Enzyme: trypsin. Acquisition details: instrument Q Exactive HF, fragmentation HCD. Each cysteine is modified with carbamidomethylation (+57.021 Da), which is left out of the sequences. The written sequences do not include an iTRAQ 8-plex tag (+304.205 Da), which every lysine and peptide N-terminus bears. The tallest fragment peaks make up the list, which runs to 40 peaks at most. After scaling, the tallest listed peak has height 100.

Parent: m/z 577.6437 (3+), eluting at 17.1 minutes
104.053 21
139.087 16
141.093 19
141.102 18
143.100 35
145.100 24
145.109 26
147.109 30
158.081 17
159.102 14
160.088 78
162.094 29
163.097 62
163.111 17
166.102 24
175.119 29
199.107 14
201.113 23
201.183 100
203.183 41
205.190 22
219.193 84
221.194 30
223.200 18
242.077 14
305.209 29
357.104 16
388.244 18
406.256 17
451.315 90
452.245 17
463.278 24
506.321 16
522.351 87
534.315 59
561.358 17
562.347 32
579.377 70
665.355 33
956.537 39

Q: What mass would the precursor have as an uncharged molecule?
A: The expression (m/z − 1.00728) × 3 evaluates to 1729.909 Da.

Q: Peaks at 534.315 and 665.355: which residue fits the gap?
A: The residue mass of methionine (M) is 131.040, which matches the gap of 131.040.

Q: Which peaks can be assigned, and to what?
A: 104.053 -> M immonium, 305.209 -> cleaved tag, 406.256 -> b1, 451.315 -> y1, 463.278 -> b2, 506.321 -> a3, 522.351 -> y2, 534.315 -> b3, 665.355 -> b4

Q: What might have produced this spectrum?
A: TGAMDSGDGIAK
Assignment confidence: confident, 99%

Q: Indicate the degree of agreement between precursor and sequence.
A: That is an error of -2.2 ppm, since the calculated m/z is 577.6449.

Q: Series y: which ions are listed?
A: y1 and y2.

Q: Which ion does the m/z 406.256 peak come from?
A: The ion observed at m/z 406.256 is b1. It represents the first residue (T), charge 1+.

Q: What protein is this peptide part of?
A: Photosystem II CP47 reaction center protein (psbB, B0JLU7), residues 327 to 338.